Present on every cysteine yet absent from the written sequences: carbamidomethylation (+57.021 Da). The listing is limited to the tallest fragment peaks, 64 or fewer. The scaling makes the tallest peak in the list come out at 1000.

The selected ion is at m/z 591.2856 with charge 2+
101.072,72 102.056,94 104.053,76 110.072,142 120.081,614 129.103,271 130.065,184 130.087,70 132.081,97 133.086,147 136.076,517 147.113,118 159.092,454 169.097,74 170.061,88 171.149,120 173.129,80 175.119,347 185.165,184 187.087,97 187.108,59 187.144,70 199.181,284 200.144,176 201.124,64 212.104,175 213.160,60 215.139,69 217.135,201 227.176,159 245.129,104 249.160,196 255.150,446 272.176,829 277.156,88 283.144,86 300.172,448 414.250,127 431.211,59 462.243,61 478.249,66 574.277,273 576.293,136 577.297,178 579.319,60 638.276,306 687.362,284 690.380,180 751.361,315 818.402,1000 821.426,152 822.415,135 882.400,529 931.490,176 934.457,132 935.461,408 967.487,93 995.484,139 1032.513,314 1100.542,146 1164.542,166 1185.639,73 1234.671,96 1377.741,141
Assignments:
175.119 → y_1 +R
478.249 → y_4 +GVM[Oxidation]
638.276 → y_5 +C
751.361 → y_6 +L
882.400 → y_7 +M
995.484 → y_8 +L
300.172 → b_2 +WL
431.211 → b_3 +M
414.250 → y_4-CH4SO
574.277 → y_5-CH4SO
687.362 → y_6-CH4SO
818.402 → y_7-CH4SO
931.490 → y_8-CH4SO
272.176 → a_2
104.053 → imm M
159.092 → imm W
Candidate sequences:
1. WLMLCGVM[Oxidation]R (almost certain)
PTMs: oxidation on M8
Elemental formula: C51H84N14O12S3
Theoretical neutral mass: 1180.5555 Da
Intensity explained: 41%
Bond coverage: 6 of 8
Source protein: Clathrin heavy chain (Tb10.70.0830, Q38B01)
Residues: 168-176
Neutral mass: 1180.557 Da
Order taken from the database: G6-M8

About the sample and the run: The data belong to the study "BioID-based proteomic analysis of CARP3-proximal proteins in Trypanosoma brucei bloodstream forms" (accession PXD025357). Organism: Trypanosoma brucei. Experimental condition: material: cells; time: bloodstream form. Proteolysis: trypsin. Recorded on Q Exactive. The software merged each recognised isotope cluster into one peak at charge 1.